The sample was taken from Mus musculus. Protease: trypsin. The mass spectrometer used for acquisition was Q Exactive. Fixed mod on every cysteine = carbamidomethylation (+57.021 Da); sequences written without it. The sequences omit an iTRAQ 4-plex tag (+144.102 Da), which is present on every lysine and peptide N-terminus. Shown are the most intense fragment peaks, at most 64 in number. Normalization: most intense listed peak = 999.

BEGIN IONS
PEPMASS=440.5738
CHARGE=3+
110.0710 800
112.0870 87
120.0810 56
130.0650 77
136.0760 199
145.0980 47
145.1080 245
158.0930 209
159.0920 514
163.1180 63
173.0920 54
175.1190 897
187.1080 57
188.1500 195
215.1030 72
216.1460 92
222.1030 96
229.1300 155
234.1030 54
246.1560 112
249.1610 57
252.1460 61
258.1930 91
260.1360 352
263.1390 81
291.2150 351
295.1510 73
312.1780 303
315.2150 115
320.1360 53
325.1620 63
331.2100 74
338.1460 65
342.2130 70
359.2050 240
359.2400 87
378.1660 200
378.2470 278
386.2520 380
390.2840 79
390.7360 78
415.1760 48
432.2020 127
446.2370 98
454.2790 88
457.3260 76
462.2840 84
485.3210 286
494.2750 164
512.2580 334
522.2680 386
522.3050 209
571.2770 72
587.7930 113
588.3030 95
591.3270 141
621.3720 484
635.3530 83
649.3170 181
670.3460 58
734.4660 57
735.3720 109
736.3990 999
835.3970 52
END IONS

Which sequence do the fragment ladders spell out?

For precursor m/z 440.5738 and charge 3+: neutral mass 1318.700 Da.

y ions, from the C-terminus, starting at water plus a proton (19.018):
y1 175.1190: +156.1012 = R
y2 312.1780: +137.0590 = H
y4 512.2580: +200.0800 = a gap consistent with A + E
y5 649.3170: +137.0590 = H
y6 835.3970: +186.0800 = W
Delta mass, final y ion to intact peptide (MH+): 484.31 = residues left unassigned

b series, N-terminal end first, starting from the mass of a proton (1.007):
b1 258.1930: +257.1857 = L/I with the terminal +144.10
b2 386.2520: +128.0590 = Q
b3 485.3210: +99.0690 = V

What the steps support is LQVWH(200.0800 Da)HR; they leave the rest open. I and L are not distinguished.

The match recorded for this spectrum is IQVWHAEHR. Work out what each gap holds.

AE accounts for the 200.0800 gap (calc. 200.080).
Peptide mass: 1318.702 Da (calculated).

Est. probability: 99%
Peak annotations:
175.1190  y1
312.1780  y2
512.2580  y4
649.3170  y5
325.1620  y5(2+)
835.3970  y6
258.1930  b1
386.2520  b2
485.3210  b3
158.0930  y1-17
295.1510  y2-17
457.3260  a3
320.1360  int HAE-18
338.1460  int HAE
110.0710  imm. H
112.0870  imm. R-17
159.0920  imm. W
145.1080  intact tag